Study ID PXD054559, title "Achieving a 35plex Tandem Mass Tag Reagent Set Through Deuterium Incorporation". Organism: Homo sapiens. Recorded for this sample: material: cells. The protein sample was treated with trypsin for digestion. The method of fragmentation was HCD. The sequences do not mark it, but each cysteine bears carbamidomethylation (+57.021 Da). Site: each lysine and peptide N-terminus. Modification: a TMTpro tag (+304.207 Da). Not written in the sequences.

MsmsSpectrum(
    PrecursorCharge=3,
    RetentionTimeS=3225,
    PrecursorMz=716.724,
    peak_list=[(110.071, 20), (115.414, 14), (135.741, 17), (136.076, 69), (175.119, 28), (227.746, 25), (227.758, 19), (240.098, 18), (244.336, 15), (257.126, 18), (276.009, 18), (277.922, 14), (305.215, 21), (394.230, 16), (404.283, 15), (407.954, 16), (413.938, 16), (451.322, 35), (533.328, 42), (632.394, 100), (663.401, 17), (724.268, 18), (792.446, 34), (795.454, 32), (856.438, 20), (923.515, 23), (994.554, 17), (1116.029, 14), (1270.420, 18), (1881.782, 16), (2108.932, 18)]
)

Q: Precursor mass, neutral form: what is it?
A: 2147.150 Da = 3 × (m/z − 1.00728).

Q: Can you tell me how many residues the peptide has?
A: The peptide is 12 residues long.

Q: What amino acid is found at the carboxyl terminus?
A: K, lysine.

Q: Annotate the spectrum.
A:
ion	m/z
y1 +K	451.32
y4 +EM[Oxidation]E	856.44
b1 +V	404.28
b2 +E	533.33
b3 +V	632.39
b4 +Y	795.45
b5 +Q	923.52
y3-CH4SO	663.40
y4-CH4SO	792.45
int(QQ)	257.13
immonium Y	136.08
tag ion	305.22

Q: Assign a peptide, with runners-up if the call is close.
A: VEVYQQQIEM[Oxidation]EK
Estimated confidence: 0.99

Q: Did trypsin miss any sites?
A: Count: 0.

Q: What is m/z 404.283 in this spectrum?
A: Ion: b1. m/z: 404.283. Corresponds to the first residue (V), charge 1+.